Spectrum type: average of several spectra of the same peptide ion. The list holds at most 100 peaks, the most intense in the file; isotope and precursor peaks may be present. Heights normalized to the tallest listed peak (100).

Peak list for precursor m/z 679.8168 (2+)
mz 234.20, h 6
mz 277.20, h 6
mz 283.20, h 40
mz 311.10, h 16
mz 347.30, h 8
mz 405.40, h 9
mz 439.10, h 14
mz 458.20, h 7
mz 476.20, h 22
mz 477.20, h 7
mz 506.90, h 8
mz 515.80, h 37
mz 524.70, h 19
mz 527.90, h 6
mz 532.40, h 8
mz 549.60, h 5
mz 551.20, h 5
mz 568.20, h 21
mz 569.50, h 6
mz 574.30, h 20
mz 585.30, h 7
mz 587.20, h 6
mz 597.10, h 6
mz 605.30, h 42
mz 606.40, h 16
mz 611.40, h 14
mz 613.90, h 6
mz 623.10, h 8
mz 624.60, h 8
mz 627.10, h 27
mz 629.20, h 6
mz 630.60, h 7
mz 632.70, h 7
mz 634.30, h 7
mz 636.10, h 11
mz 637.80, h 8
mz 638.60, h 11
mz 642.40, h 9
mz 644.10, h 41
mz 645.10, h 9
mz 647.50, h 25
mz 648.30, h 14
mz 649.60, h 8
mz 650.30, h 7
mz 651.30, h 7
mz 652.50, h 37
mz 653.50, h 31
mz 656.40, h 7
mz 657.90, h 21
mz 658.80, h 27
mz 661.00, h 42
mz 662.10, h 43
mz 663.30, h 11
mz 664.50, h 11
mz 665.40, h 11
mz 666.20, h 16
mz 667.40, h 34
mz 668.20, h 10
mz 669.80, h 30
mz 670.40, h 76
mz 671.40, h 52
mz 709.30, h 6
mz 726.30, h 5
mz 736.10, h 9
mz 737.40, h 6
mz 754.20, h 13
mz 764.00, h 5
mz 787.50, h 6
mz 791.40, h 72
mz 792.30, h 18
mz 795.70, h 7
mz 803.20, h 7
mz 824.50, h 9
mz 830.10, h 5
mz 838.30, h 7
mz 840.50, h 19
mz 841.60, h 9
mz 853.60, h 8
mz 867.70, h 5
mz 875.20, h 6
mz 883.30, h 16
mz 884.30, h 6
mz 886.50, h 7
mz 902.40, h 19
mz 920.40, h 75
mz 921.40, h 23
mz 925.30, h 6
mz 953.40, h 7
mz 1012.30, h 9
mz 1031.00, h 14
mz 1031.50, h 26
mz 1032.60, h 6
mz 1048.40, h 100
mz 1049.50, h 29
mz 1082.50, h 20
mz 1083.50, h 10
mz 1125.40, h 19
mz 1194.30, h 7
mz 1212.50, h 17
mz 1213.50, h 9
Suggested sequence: FYQEWEELSK (99%)
Elemental formula: C64H87N13O20
Source protein: Nucleoporin nup107 (nup107, Q10331)
Residues the ladder does not order: F1-Y2
Annotation: y2 at 234.20, a2 at 283.20, b2 at 311.10, y3 at 347.30, b3 at 439.10, y4-H2O at 458.20, y4 at 476.20, y4 13C at 477.20, y8++ at 524.70, b4-NH3 at 551.20, b4 at 568.20, y5-H2O at 587.20, y5 at 605.30, prec-H2O++ at 670.40, a5 at 726.30, b5 at 754.20, y6 at 791.40, y6 13C at 792.30, b6 at 883.30, b6 13C at 884.30, y7-H2O at 902.40, y7 at 920.40, y7 13C at 921.40, b7 at 1012.30, y8 at 1048.40, y8 13C at 1049.50, b8 at 1125.40, b9 at 1212.50, b9 13C at 1213.50

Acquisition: The sample is from Schizosaccharomyces pombe. Fragmented by CID. Expect fragment mass errors of up to 0.5 m/z.